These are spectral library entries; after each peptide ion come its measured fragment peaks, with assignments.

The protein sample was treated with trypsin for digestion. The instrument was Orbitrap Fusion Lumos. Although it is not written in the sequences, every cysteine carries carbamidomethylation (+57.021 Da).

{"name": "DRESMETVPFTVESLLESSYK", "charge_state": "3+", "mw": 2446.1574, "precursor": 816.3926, "msms": [[102.055, 7, "Imm-E"], [129.102, 6, "y1-H2O"], [136.075, 8, "Imm-Y"], [147.113, 8, "y1"], [173.128, 12], [175.119, 8], [185.164, 69], [187.144, 33], [201.123, 12], [213.087, 12], [213.159, 40], [215.139, 18], [217.133, 26], [245.128, 20], [274.122, 12], [286.176, 8], [323.180, 15], [328.165, 27, "internal-PFT-H2O"], [330.166, 10, "internal-ETV"], [341.192, 18], [346.175, 25, "internal-PFT"], [403.233, 8], [405.161, 25], [427.236, 12], [454.269, 13], [459.211, 10], [474.287, 9], [484.238, 15, "y4"], [502.781, 8], [527.268, 11], [569.203, 8], [572.287, 14], [573.368, 18], [613.283, 21, "y5"], [632.295, 8], [702.410, 25], [703.319, 11], [709.355, 9], [726.363, 43, "y6"], [741.876, 14, "y13-NH3++"], [748.288, 18, "b6"], [794.487, 9], [805.309, 10], [831.331, 45, "b7-H2O"], [839.446, 27, "y7"], [849.332, 41, "b7"], [850.349, 12], [912.586, 8], [920.414, 85, "a8"], [926.475, 40, "y8"], [944.505, 11], [948.411, 100, "b8"], [950.392, 9], [1020.521, 9], [1037.572, 14], [1055.524, 43, "y9"], [1057.570, 11], [1154.597, 31, "y10"], [1166.611, 11], [1255.639, 27, "y11"], [1276.583, 9], [1408.747, 21], [1499.765, 16, "y13"], [1608.829, 10]]}
ID confidence: 0.99

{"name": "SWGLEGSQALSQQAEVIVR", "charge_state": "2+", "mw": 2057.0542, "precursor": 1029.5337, "msms": [[101.070, 5, "Imm-Q"], [115.050, 4], [120.080, 3], [130.065, 20], [132.080, 6], [135.752, 3], [140.177, 3], [143.117, 14, "internal-GL-CO"], [154.552, 4], [159.093, 9, "Imm-W"], [160.598, 5], [166.015, 4], [171.112, 9, "internal-GL"], [175.118, 34, "y1"], [178.214, 11], [187.086, 9], [202.995, 4], [214.082, 30], [216.097, 5, "internal-SQ"], [243.134, 5, "internal-LE"], [244.107, 7, "internal-WG"], [246.123, 28, "a2"], [255.108, 5], [256.090, 4], [274.118, 28, "b2"], [274.187, 16, "y2"], [300.154, 12, "internal-GLE"], [313.127, 6, "b3-H2O"], [331.140, 77, "b3"], [344.157, 10, "internal-SQQ"], [357.188, 5], [387.269, 30, "y3"], [416.229, 14, "a4"], [444.219, 9, "b4"], [486.340, 26, "y4"], [490.935, 5], [555.256, 8, "b5-H2O"], [576.248, 6], [615.375, 18, "y5"], [686.419, 33, "y6"], [699.308, 5, "b7-H2O"], [814.483, 30, "y7"], [898.405, 7, "b9-H2O"], [925.516, 9, "y8-NH3"], [942.532, 35, "y8"], [1012.551, 8, "y9-NH3"], [1013.541, 7], [1031.563, 9], [1142.646, 100, "y10"], [1213.689, 85, "y11"], [1215.708, 6], [1324.733, 16, "y12-NH3"], [1341.747, 46, "y12"], [1428.779, 33, "y13"], [1485.798, 97, "y14"], [1487.788, 10], [1614.845, 19, "y15"], [1615.819, 23]]}
ID confidence: 0.99

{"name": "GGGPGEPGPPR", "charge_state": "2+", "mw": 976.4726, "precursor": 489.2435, "msms": [[104.052, 1], [110.071, 1], [111.333, 1], [115.050, 1, "b2"], [115.086, 1], [127.050, 1], [127.086, 3, "internal-GP-CO"], [129.065, 3], [129.102, 2], [136.075, 2], [138.102, 1], [147.112, 2], [155.081, 6, "internal-GP"], [159.076, 2], [169.096, 4], [172.107, 4], [175.119, 8, "y1"], [186.460, 2], [195.147, 1], [211.070, 3], [212.102, 5, "internal-GGP"], [240.098, 2], [262.152, 6, "y5++"], [269.125, 2, "b4"], [272.170, 3, "y2"], [284.123, 10, "internal-PGE"], [288.202, 3], [297.492, 1], [313.150, 3], [326.147, 2, "b5"], [335.130, 2], [341.145, 8, "internal-GPGE"], [346.630, 1], [360.664, 2], [362.030, 1], [369.224, 6, "y3"], [369.677, 2], [392.619, 2], [401.133, 3], [409.180, 2], [426.248, 3, "y4"], [427.195, 2, "a6"], [432.216, 2, "y9++"], [437.174, 9, "b6-H2O"], [445.158, 3], [455.186, 4, "b6"], [480.228, 3], [480.718, 2], [506.269, 2, "y5-NH3"], [523.297, 100, "y5"], [571.789, 2], [652.340, 2, "y6"], [662.258, 3], [691.352, 2, "y7-H2O"], [709.358, 11, "y7"], [738.352, 5], [806.414, 13, "y8"], [845.287, 7], [977.438, 25], [981.304, 2]]}
ID confidence: 0.99

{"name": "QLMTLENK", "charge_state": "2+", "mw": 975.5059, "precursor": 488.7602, "msms": [[101.070, 2, "a1"], [104.053, 14, "Imm-M"], [120.081, 21], [129.102, 13, "y1-H2O"], [130.086, 3, "y1-NH3"], [147.113, 5, "y1"], [158.092, 2], [159.112, 5], [169.133, 2], [175.119, 12], [187.107, 2], [187.144, 2], [196.144, 10], [197.128, 15], [205.100, 2], [214.155, 13, "a2"], [215.084, 2], [215.139, 3], [217.098, 4], [224.139, 10, "b2-H2O"], [225.122, 2, "b2-NH3"], [226.118, 6], [233.094, 4], [235.108, 4], [242.127, 2], [242.151, 3, "b2"], [243.133, 2], [244.129, 4, "y2-NH3"], [261.155, 19, "y2"], [263.102, 4], [270.124, 4], [284.123, 2], [328.170, 3], [337.148, 3], [344.176, 2], [355.172, 3], [356.165, 5, "b3-NH3"], [361.197, 9], [372.187, 11, "y3-H2O"], [383.182, 2], [390.197, 8, "y3"], [427.208, 4], [438.218, 3], [439.201, 6], [444.234, 100], [456.229, 4, "b4-H2O"], [457.212, 6, "b4-NH3"], [471.233, 3], [503.281, 13, "y4"], [551.298, 2], [559.239, 8], [569.310, 3, "b5-H2O"], [604.329, 23, "y5"], [630.278, 5], [698.353, 9, "b6-H2O"], [717.359, 2, "y6-H2O"], [731.322, 5], [735.369, 22, "y6"], [813.384, 4, "b7-NH3"], [846.349, 3], [848.446, 2, "y7"], [903.371, 16], [958.501, 19], [1016.458, 3]]}
ID confidence: 0.99